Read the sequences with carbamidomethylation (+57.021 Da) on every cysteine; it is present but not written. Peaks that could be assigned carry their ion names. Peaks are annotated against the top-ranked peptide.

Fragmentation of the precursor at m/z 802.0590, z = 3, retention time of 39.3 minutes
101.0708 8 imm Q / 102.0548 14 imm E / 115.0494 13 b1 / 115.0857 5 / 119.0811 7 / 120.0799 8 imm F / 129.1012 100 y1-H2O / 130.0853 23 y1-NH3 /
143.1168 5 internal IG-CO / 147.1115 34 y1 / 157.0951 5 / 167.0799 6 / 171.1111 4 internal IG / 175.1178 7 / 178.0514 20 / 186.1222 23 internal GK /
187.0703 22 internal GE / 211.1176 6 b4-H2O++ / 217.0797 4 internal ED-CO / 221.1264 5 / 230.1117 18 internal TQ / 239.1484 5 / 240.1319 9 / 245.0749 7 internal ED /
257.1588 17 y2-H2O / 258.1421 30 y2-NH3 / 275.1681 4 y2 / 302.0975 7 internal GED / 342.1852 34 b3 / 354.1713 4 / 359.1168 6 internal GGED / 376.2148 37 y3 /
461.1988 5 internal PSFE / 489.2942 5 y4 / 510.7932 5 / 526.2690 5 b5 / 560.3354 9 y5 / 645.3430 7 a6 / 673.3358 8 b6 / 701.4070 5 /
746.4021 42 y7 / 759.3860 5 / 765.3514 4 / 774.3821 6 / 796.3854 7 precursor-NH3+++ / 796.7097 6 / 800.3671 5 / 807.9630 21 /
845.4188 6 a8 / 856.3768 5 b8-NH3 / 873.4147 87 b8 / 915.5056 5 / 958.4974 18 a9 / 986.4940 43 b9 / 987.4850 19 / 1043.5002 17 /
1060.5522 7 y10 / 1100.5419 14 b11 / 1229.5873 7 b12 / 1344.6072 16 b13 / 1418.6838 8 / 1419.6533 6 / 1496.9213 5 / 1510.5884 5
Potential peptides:
1. (+43.01)-AARPSFEAIGGEDEGKGEAITQK 0.75

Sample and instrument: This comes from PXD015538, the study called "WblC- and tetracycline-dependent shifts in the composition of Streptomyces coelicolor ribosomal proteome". The analysed material came from Streptomyces coelicolor A3(2). Sample details: strain: A3(2); material: 70S ribosome fraction; genotype: wild type; treatment: untreated. enzyme=trypsin. Instrument: Q Exactive, HCD.